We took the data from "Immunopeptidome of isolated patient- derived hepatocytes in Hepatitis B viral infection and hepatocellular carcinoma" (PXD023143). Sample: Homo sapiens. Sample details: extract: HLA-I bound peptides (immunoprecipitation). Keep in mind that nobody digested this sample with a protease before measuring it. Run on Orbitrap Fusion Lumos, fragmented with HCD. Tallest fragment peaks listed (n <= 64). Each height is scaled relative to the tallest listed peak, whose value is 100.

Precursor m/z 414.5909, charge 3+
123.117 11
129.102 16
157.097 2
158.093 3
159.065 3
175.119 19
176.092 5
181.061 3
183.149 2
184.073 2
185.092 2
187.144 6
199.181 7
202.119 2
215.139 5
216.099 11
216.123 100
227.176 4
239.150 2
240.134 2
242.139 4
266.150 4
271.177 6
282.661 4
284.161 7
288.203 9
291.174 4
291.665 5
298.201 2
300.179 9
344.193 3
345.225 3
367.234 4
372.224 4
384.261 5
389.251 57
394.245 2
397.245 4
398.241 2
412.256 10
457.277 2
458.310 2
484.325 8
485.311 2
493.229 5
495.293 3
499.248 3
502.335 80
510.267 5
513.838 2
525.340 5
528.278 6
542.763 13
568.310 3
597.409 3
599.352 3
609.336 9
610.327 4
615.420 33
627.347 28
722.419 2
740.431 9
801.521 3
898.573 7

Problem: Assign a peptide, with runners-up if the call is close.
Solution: SQKPSVLLTLR
Match confidence: confident
Could also be: none close

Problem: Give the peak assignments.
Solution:
y1 +R 175.119
y2 +L 288.203
y3 +T 389.251
y4 +L 502.335
y5 +L 615.420
y7 +SV 801.521
y8 +P 898.573
y9++ +K 513.838
b2 +SQ 216.099
b3 +K 344.193
b5 +PS 528.278
b6 +V 627.347
b7 +L 740.431
y1-NH3 158.093
y2-NH3 271.177
y3-NH3 372.224
y4-H2O 484.325
y4-NH3 485.311
y5-H2O 597.409
b5-H2O 510.267
b6-H2O 609.336
b7-H2O 722.419
a6 599.352
internal-PS-CO 157.097
internal-PS 185.092
internal-LT-CO 187.144
internal-LL-CO 199.181
internal-LT 215.139
internal-LL 227.176
internal-PSV-H2O 266.150
internal-PSV 284.161
internal-PSVL 397.245
internal-KPSV 412.256

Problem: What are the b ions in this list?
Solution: b2, b3, b5, b6 and b7.